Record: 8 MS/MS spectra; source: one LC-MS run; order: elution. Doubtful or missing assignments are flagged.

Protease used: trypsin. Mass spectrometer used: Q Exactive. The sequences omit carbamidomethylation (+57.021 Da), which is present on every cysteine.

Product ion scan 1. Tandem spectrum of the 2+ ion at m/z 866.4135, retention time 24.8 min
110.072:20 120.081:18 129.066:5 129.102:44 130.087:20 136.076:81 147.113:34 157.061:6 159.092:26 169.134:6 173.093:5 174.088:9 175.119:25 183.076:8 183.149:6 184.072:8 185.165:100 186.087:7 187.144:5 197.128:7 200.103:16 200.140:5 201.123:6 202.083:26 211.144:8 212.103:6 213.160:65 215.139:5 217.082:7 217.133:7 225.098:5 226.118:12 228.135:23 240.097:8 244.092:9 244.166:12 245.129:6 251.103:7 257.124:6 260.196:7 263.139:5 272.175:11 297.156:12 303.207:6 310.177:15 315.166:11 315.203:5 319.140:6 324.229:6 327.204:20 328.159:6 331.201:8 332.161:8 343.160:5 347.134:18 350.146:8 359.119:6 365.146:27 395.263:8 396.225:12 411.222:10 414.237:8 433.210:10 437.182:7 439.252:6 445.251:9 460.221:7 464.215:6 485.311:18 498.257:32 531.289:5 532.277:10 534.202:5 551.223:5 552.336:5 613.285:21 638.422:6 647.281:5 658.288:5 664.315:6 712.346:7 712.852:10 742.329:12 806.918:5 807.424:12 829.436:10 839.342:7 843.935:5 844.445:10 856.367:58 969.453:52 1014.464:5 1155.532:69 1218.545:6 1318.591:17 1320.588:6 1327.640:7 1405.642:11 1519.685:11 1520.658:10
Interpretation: no confident match

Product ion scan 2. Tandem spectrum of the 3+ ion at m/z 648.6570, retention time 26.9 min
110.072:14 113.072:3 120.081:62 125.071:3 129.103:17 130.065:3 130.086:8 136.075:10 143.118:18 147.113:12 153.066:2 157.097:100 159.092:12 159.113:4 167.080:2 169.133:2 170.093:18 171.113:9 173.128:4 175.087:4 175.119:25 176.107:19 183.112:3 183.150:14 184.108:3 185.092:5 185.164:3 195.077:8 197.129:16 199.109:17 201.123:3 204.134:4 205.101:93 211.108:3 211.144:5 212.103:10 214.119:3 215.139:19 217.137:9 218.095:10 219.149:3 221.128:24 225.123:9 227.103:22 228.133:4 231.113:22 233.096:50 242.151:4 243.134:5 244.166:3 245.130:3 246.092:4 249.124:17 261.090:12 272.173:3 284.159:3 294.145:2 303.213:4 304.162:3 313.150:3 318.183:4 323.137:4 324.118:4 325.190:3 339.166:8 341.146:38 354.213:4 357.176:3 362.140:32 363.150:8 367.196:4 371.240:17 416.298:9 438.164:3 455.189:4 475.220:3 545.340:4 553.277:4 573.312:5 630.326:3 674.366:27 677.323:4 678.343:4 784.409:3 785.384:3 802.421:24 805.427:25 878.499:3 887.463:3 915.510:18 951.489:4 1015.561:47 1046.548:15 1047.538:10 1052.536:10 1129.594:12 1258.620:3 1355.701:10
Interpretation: no confident match

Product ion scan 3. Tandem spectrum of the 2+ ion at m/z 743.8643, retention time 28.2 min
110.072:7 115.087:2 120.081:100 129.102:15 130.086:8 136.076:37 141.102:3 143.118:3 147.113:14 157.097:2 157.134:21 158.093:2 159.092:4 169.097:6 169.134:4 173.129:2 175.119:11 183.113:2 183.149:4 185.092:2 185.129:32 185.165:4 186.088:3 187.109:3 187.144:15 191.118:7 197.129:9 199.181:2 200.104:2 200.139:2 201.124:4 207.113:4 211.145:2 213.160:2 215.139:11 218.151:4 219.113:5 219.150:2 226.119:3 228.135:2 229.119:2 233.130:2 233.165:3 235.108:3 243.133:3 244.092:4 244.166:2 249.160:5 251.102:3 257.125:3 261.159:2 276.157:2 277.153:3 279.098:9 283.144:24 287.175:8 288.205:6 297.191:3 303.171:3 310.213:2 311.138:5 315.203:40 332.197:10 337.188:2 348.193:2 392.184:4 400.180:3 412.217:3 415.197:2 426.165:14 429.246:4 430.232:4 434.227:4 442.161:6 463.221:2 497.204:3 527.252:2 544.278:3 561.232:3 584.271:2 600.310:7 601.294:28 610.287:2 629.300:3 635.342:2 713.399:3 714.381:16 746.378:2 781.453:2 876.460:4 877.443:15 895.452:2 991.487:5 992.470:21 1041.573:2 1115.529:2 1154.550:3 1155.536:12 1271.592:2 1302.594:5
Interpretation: LAFYDYIGNN[+0.9840]PAK
ID confidence: 0.60
Also possible: LAFYDYIGN[+0.9840]NPAK 0.35
Positional isomers that this scan does not fully resolve.
Ions assigned (top candidate): 147.113 (y_1) | 218.151 (y_2) | 315.203 (y_3) | 430.232 (y_4) | 544.278 (y_5) | 601.294 (y_6) | 714.381 (y_7) | 877.443 (y_8) | 992.470 (y_9) | 1155.536 (y_10) | 1302.594 (y_11) | 185.129 (b_2) | 332.197 (b_3) | 610.287 (b_5) | 129.102 (y_1-H2O) | 130.086 (y_1-NH3) | 200.139 (y_2-H2O) | 201.124 (y_2-NH3) | 297.191 (y_3-H2O) | 412.217 (y_4-H2O) | 527.252 (y_5-NH3) | 584.271 (y_6-NH3) | 157.134 (a_2) | 141.102 (PA-CO internal) | 169.097 (PA internal) | 191.118 (AF-CO internal) | 219.113 (AF internal) | 249.160 (YI-CO internal) | 251.102 (YD-CO internal) | 277.153 (YI internal) | 279.098 (YD internal) | 283.144 (FY-CO internal) | 311.138 (FY internal) | 392.184 (DYI internal) | 400.180 (IGNN[+0.9840] internal) | 426.165 (FYD internal) | 442.161 (YDY internal) | 497.204 (AFYD internal) | 120.081 (immonium F) | 136.076 (immonium Y)

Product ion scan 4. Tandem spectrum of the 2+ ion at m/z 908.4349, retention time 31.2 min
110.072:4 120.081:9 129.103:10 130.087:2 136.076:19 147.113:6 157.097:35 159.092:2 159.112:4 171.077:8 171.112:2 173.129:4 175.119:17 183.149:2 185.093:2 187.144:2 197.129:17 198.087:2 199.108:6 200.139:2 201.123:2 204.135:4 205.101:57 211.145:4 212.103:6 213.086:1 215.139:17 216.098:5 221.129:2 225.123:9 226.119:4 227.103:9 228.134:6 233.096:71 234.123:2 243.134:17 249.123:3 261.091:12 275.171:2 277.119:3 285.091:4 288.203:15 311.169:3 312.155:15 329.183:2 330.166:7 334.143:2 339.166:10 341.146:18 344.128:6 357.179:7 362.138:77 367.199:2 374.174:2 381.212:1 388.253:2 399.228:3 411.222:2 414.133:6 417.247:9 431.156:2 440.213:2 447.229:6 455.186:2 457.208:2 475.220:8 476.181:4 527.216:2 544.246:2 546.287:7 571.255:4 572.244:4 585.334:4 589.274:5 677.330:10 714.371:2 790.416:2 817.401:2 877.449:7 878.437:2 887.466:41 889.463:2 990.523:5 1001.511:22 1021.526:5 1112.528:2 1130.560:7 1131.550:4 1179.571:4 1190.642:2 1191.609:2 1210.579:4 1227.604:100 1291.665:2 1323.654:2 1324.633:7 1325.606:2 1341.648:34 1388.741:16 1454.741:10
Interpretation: unidentified

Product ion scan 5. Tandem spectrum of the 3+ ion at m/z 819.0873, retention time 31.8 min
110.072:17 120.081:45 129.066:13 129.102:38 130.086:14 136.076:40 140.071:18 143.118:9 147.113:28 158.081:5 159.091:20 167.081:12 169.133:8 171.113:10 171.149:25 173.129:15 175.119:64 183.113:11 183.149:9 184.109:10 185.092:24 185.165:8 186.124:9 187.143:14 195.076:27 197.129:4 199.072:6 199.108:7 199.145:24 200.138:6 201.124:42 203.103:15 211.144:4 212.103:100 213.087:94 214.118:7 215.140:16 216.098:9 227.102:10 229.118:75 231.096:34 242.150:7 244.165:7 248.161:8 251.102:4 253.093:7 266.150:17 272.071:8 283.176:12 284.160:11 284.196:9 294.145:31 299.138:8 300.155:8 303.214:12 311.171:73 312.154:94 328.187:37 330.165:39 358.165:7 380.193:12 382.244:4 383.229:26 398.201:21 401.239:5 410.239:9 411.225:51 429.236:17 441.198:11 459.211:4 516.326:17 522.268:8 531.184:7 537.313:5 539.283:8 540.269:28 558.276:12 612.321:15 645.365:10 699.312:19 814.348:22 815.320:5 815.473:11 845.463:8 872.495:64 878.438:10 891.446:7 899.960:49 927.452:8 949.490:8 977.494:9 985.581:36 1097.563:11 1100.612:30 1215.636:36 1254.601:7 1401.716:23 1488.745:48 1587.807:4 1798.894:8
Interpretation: ETVVEVPNVSWN[+0.9840]DIGGLENVKR
ID confidence: 0.99
Also possible: n/a
Ions assigned: 175.119 (y_1) | 303.214 (y_2) | 516.326 (y_4) | 645.365 (y_5) | 815.473 (y_7) | 872.495 (y_8) | 985.581 (y_9) | 1100.612 (y_10) | 1215.636 (y_11) | 1401.716 (y_12) | 1488.745 (y_13) | 1587.807 (y_14) | 1798.894 (y_16) | 899.960 (y_16 2+) | 949.490 (y_17 2+) | 231.096 (b_2) | 330.165 (b_3) | 429.236 (b_4) | 558.276 (b_5) | 891.446 (y_16-NH3 2+) | 213.087 (b_2-H2O) | 312.154 (b_3-H2O) | 411.225 (b_4-H2O) | 540.269 (b_5-H2O) | 203.103 (a_2) | 401.239 (a_4) | 143.118 (IG-CO internal) | 169.133 (VP-CO internal) | 171.113 (IG internal) | 171.149 (VV-CO internal) | 173.129 (TV-CO internal) | 183.113 (TV-H2O internal) | 184.109 (PN-CO internal) | 186.124 (NV-CO internal) | 197.129 (VP internal) | 199.145 (VV internal) | 201.124 (TV internal) | 212.103 (PN internal) | 214.118 (NV internal) | 229.118 (VE internal) | 300.155 (GLE internal) | 311.171 (VPN internal) | 328.187 (VVE internal) | 398.201 (PNVS internal) | 410.239 (VPNV internal) | 699.312 (PNVSWN[+0.9840] internal) | 159.091 (immonium W)

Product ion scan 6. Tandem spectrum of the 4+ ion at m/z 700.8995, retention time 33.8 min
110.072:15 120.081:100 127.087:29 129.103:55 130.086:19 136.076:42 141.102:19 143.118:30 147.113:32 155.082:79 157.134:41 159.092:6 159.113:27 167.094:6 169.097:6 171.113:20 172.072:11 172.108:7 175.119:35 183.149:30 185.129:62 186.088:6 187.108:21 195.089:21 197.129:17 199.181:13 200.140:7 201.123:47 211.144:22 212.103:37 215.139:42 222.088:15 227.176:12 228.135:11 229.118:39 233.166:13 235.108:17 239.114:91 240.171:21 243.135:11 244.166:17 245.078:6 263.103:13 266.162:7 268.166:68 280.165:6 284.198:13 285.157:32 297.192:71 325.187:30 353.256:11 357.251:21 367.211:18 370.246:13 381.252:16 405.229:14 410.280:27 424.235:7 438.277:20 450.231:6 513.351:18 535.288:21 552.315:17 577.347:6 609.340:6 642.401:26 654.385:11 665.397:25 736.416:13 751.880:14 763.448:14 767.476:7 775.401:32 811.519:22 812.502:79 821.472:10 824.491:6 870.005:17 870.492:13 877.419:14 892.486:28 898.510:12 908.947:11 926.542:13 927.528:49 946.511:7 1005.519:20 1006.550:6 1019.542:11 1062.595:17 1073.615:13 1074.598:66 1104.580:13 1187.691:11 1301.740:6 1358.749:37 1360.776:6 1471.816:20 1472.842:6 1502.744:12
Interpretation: THKPLSVELGPGILGNIFDGIQ[+0.9840]RPLK
ID confidence: 0.98
Also possible: n/a
Ions assigned: 147.113 (y_1) | 357.251 (y_3) | 513.351 (y_4) | 642.401 (y_5) | 812.502 (y_7) | 927.528 (y_8) | 1074.598 (y_9) | 1187.691 (y_10) | 1301.740 (y_11) | 1358.749 (y_12) | 1471.816 (y_13) | 736.416 (y_13 2+) | 821.472 (y_15 2+) | 870.005 (y_16 2+) | 898.510 (y_17 2+) | 239.114 (b_2) | 367.211 (b_3) | 577.347 (b_5) | 763.448 (b_7) | 892.486 (b_8) | 1062.595 (b_10) | 129.103 (y_1-H2O) | 130.086 (y_1-NH3) | 212.103 (GPG internal) | 268.166 (LGP internal) | 284.198 (GIL internal) | 285.157 (LGN internal) | 325.187 (LGPG internal) | 381.252 (PGIL internal) | 552.315 (PGILGN internal) | 110.072 (immonium H) | 120.081 (immonium F)

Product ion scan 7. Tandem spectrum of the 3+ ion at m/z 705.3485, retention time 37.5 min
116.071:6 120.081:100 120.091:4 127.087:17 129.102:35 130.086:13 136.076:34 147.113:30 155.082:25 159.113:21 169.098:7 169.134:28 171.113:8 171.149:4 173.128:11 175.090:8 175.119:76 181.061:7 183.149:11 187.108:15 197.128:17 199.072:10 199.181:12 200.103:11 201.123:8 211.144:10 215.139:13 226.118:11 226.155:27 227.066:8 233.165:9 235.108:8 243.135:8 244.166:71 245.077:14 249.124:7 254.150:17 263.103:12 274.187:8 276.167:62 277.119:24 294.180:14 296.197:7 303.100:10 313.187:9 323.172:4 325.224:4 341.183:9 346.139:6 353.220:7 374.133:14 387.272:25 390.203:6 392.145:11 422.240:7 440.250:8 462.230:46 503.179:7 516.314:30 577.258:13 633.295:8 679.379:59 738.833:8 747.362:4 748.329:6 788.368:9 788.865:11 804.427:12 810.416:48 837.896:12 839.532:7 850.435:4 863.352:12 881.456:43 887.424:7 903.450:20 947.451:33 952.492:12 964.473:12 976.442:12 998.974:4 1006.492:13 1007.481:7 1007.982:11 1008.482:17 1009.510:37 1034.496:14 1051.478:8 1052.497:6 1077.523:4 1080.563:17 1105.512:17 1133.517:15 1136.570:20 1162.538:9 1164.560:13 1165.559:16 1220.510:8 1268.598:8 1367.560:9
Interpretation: VSGPVVVADGMAGAAMYELVR with a sodium ion in place of a proton (+21.982 Da) (unlocalised)
ID confidence: 0.90
Also possible: n/a
Ions assigned: 175.119 (y_1) | 274.187 (y_2) | 387.272 (y_3) | 516.314 (y_4) | 679.379 (y_5) | 810.416 (y_6) | 881.456 (y_7) | 952.492 (y_8) | 1009.510 (y_9) | 1268.598 (y_12) | 738.833 (y_14 2+) | 788.368 (y_15 2+) | 837.896 (y_16 2+) | 964.473 (y_19 2+) | 1007.982 (y_20 2+) | 187.108 (b_2) | 341.183 (b_4) | 440.250 (b_5) | 903.450 (b_10) | 1034.496 (b_11) | 998.974 (y_20-H2O 2+) | 169.098 (b_2-H2O) | 226.118 (b_3-H2O) | 323.172 (b_4-H2O) | 422.240 (b_5-H2O) | 159.113 (a_2) | 313.187 (a_4) | 200.103 (AGA internal) | 254.150 (GPV internal) | 296.197 (PVV internal) | 353.220 (GPVV internal) | 136.076 (immonium Y) | 788.865 (y_15 2+ iso1) | 1008.482 (y_20 2+ iso1)

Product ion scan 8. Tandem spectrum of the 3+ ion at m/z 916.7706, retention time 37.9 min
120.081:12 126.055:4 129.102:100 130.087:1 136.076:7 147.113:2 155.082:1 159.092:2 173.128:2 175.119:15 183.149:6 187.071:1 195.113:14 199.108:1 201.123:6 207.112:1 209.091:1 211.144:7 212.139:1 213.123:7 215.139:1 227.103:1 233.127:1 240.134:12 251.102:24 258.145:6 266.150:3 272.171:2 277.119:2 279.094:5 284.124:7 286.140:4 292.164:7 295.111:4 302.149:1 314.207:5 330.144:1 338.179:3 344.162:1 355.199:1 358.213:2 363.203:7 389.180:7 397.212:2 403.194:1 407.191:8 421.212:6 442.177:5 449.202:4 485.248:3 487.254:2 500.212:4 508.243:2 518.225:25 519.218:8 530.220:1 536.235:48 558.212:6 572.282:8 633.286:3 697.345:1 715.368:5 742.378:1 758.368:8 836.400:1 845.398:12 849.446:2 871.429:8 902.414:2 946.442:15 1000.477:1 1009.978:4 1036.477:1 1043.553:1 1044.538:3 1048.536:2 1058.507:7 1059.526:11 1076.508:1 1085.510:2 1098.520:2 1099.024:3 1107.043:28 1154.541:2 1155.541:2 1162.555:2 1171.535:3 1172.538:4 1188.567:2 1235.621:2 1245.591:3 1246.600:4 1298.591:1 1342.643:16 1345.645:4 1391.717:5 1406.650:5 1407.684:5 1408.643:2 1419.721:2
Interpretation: DYKEPPPAPLFEPGELTSWSFYR with a sodium ion in place of a proton (+21.982 Da); the site is not settled
ID confidence: 0.90
Also possible: n/a
Ions assigned: 175.119 (y_1) | 338.179 (y_2) | 485.248 (y_3) | 572.282 (y_4) | 758.368 (y_5) | 845.398 (y_6) | 946.442 (y_7) | 1059.526 (y_8) | 1188.567 (y_9) | 1245.591 (y_10) | 1342.643 (y_11) | 1009.978 (y_17 2+) | 1058.507 (y_18 2+) | 1107.043 (y_19 2+) | 1235.621 (y_21 2+) | 279.094 (b_2) | 407.191 (b_3) | 536.235 (b_4) | 633.286 (b_5) | 1406.650 (b_12) | 1171.535 (y_9-NH3) | 1098.520 (y_19-NH3 2+) | 1162.555 (y_20-H2O 2+) | 389.180 (b_3-H2O) | 518.225 (b_4-H2O) | 519.218 (b_4-NH3) | 836.400 (b_15-H2O 2+) | 251.102 (a_2) | 508.243 (a_4) | 155.082 (PG internal) | 183.149 (PL-CO internal) | 187.071 (GE internal) | 195.113 (PP internal) | 199.108 (EP-CO internal) | 209.091 (EP-H2O internal) | 211.144 (PL internal) | 215.139 (LT internal) | 227.103 (EP internal) | 240.134 (KE-H2O internal) | 258.145 (KE internal) | 266.150 (PPA internal) | 284.124 (PGE internal) | 292.164 (YK internal) | 355.199 (KEP internal) | 358.213 (PLF internal) | 363.203 (PPPA internal) | 120.081 (immonium F) | 136.076 (immonium Y) | 159.092 (immonium W) | 1099.024 (y_19-NH3 2+ iso1) | 1172.538 (y_9-NH3 iso1) | 1246.600 (y_10 iso1)